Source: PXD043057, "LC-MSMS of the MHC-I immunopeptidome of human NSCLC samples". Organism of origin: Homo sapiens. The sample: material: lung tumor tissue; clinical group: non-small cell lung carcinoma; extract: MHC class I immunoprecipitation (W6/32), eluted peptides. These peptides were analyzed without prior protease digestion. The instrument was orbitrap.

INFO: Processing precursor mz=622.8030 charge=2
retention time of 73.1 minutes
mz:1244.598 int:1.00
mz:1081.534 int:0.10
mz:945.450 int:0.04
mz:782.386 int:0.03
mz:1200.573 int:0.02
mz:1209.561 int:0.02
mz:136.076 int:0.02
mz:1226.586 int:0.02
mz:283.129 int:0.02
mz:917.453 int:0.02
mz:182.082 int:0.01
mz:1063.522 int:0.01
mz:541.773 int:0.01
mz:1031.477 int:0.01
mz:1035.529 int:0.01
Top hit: GRWRGWYTY, 0.90
Modifications: none
Elemental formula: C60H77N17O13
Share of listed intensity explained: 86%
Bonds covered: 3 of 8
Taxon: Homo sapiens
Residues whose order the peaks leave open: G1-R2, W3-Y7
Ions assigned: 1244.60: precursor+; 945.45: b7-NH3+; 782.39: b6-NH3+; 136.08: imm(Y); 283.13: y2+; 182.08: y1+; 1063.52: b8+; 1031.48: y7+; 1035.53: a8+